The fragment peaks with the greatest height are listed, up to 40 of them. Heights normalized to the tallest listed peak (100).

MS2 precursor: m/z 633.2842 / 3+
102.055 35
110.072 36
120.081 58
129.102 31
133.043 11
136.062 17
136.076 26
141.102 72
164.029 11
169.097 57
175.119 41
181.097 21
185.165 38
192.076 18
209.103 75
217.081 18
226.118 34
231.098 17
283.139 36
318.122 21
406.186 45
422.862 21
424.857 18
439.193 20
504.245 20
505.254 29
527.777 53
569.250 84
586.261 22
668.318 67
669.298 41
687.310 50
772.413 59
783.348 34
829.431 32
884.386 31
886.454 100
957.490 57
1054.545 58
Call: AHTEFTPTETDVYAC[Carbamidomethyl]R (confidence 0.99)
Modifications: carbamidomethylation on C15
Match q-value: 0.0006
Observed mass: 1896.831 Da
Cleavage: one end was not made by the enzyme
Order not fixed by the main ion series: A1-H2, T3-E4, P7-E9, A14-C15
Labelled peaks: 175.119 is y1, 406.186 is y3, 569.250 is y4, 668.318 is y5, 783.348 is y6, 884.386 is y7, 209.103 is b2, 439.193 is b4, 586.261 is b5, 687.310 is b6, 318.122 is y2-NH3, 669.298 is b6-H2O, 217.081 is int(TD), 231.098 is int(TE), 102.055 is immonium E, 110.072 is immonium H, 120.081 is immonium F, 133.043 is immonium C(cam), 136.076 is immonium Y

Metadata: Organism(s): Rattus norvegicus. Recorded for this sample: method: nanoLC-MS/MS, data-dependent acquisition, label-free. The protease used was trypsin.